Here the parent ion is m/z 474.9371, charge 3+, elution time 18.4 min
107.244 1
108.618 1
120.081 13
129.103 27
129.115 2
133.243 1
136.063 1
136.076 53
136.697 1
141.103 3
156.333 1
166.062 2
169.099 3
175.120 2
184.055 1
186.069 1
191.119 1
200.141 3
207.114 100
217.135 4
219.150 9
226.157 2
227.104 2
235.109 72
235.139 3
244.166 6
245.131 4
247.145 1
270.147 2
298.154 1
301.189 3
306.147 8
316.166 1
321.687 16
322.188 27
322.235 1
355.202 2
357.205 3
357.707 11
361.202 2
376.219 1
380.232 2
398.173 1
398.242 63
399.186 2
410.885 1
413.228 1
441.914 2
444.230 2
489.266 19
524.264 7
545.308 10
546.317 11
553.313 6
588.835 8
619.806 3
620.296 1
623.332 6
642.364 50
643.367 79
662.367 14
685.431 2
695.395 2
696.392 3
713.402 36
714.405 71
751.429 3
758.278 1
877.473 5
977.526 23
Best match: VFAKPEKVYWR [firm, 99%]
Chemical formula: C70H103N17O15
Calculated mass: 1421.7820 Da
Precursor error: +5.3 ppm
Matched intensity: 21%
Protein match: Ferritin- like diiron domain protein (DEACI_0923, A0A8S0WWG6)
Position in protein: 133-143
Organism: Acididesulfobacillus acetoxydans
Order not shown by the fragments: P5-E6
What each peak is: y1 at 175.12, y2 at 361.20, y3 at 524.26, y4 at 623.33, y5 at 751.43, y5(2+) at 376.22, y7 at 977.53, y7(2+) at 489.27, y8(2+) at 553.31, y9(2+) at 588.84, y10(2+) at 662.37, y10(3+) at 441.91, b2 at 247.15, a2 at 219.15, int(KPE) at 355.20, imm(F) at 120.08, imm(R) at 129.12, imm(Y) at 136.08
Probably co-isolated: AYAPFPGPK [z=2] - b2 at 235.11, y2 at 244.17, y3 at 301.19, b3 at 306.15, y4 at 398.24, y5 at 545.31, y6 at 642.36, y7 at 713.40

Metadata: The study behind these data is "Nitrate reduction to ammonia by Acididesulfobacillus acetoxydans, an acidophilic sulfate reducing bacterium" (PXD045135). Taxon: Acididesulfobacillus acetoxydans. Sample details: strain: DSM 29876; material: cells; medium: anoxic basal medium with glycerol and yeast extract; time: mid-exponential phase; treatment: sulfate as electron acceptor (20 mM sulfate). Enzymatic digestion was performed using trypsin. Mass spectrometer Orbitrap Exploris 480, fragmentation HCD.